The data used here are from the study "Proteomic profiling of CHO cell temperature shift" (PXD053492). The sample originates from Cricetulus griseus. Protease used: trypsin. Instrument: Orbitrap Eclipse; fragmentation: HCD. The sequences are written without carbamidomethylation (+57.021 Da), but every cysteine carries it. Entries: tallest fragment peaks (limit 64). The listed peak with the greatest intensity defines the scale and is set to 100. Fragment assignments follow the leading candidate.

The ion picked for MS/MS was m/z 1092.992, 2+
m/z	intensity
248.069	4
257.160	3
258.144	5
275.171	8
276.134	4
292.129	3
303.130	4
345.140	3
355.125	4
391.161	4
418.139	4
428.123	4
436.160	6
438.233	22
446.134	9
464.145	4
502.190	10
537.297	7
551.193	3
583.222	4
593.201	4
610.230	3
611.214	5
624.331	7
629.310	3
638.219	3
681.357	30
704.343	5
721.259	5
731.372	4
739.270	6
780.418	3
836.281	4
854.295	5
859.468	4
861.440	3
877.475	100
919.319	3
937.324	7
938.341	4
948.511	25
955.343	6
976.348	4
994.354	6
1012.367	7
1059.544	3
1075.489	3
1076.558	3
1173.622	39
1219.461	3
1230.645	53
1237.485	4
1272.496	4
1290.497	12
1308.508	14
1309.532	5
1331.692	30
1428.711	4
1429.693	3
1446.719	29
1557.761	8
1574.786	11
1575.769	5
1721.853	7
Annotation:
ion	m/z
y2 +QK	275.171
y3 +Y	438.233
y4 +V	537.297
y5 +S	624.331
y6 +G	681.357
y7 +V	780.418
y8 +P	877.475
y9 +A	948.511
y10 +Q	1076.558
y11 +P	1173.622
y12 +G	1230.645
y13 +T	1331.692
y14 +D	1446.719
y15 +Q	1574.786
y16 +F	1721.853
y16^2	861.440
b4	464.145
b5 +F	611.214
b6 +Q	739.270
b7 +D	854.295
b8 +T	955.343
b9 +G	1012.367
b11 +PQ	1237.485
b12 +A	1308.508
y2-H2O	257.160
y2-NH3	258.144
y8-H2O	859.468
y10-NH3	1059.544
y14-H2O	1428.711
y14-NH3	1429.693
y15-NH3	1557.761
b4-H2O	446.134
b5-H2O	593.201
b6-H2O	721.259
b7-H2O	836.281
b8-H2O	937.324
b9-H2O	994.354
b11-H2O	1219.461
b12-H2O	1290.497
internal-SC	248.069
internal-FQ	276.134
internal-YQ	292.129
internal-QDT	345.140
internal-FQD	391.161
internal-CFQD	551.193
Proposed sequence: ESSCFQDTGPQAPVGSVYQK, 0.99
Modified residues: only the fixed ones | Calculated mass: 2183.9793 Da | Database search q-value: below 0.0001 | Neutral mass: 2183.969 Da | Order not shown by the fragments: E1-C4, Q19-K20